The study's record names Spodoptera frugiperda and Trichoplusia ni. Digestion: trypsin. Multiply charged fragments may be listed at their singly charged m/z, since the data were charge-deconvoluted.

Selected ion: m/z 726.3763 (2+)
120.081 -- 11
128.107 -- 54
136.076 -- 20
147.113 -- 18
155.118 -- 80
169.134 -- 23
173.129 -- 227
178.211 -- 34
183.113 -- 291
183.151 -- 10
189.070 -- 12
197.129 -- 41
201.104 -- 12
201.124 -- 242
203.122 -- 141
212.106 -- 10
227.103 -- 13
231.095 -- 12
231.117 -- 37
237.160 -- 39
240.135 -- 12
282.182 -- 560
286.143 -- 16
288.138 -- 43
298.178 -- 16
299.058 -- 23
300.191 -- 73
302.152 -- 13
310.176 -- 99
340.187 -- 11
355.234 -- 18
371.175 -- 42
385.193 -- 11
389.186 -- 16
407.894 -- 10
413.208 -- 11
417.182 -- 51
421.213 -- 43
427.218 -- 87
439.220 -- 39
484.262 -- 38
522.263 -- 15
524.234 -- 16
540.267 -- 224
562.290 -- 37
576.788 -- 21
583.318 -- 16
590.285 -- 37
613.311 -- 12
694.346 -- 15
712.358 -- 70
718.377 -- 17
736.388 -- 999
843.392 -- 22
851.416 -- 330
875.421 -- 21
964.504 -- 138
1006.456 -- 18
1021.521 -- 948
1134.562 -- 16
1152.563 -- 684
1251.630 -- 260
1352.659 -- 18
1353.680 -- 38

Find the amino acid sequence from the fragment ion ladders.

A neutral mass of 1450.738 Da follows from the precursor at m/z 726.3763 with charge 2+.

For the y series, read from the C-terminus and start from water plus a proton (19.018):
y1 147.113: +128.095 = K
y2 310.176: +163.063 = Y
y3 439.220: +129.044 = E
y4 540.267: +101.047 = T
y6 736.388: +196.121 = maybe P + V; order not shown
y7 851.416: +115.028 = D
y8 964.504: +113.088 = L/I
y9 1021.521: +57.017 = G
y10 1152.563: +131.042 = M
y11 1251.630: +99.067 = V
From the last y ion up to MH+: 200.12 = maybe L/I + S, or T + V; order not shown

b-ion ladder, read starting at the N-terminus, from a single proton (1.007):
b2 201.124: +200.117 = maybe L/I + S, or T + V; order not shown
b3 300.191: +99.067 = V

These steps get as far as [gap 200.117]VMGLD[gap 196.121]TEYK, leaving the gaps open. I and L are not distinguished.

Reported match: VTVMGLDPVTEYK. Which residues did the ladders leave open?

The gap of 200.117 is VT, calculated 200.116.
The gap of 196.121 is PV, calculated 196.121.
Peptide mass: 1450.738 Da (calculated).

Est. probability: 0.99
Peak assignments:
m/z 136.076: imm(Y)
m/z 147.113: y1
m/z 169.134: int. PV-CO
m/z 173.129: a2
m/z 183.113: b2-H2O
m/z 189.070: int. MG
m/z 197.129: int. PV
m/z 201.124: b2
m/z 203.122: int. VM-CO
m/z 231.117: int. VM
m/z 282.182: b3-H2O
m/z 288.138: int. VMG
m/z 298.178: int. PVT
m/z 300.191: b3
m/z 302.152: int. MGL
m/z 310.176: y2
m/z 389.186: int. TVMG
m/z 417.182: int. MGLD
m/z 421.213: y3-H2O
m/z 427.218: int. PVTE
m/z 439.220: y3
m/z 540.267: y4
m/z 576.788: y10^2
m/z 590.285: int. PVTEY
m/z 718.377: y6-H2O
m/z 736.388: y6
m/z 851.416: y7
m/z 964.504: y8
m/z 1021.521: y9
m/z 1134.562: y10-H2O
m/z 1152.563: y10
m/z 1251.630: y11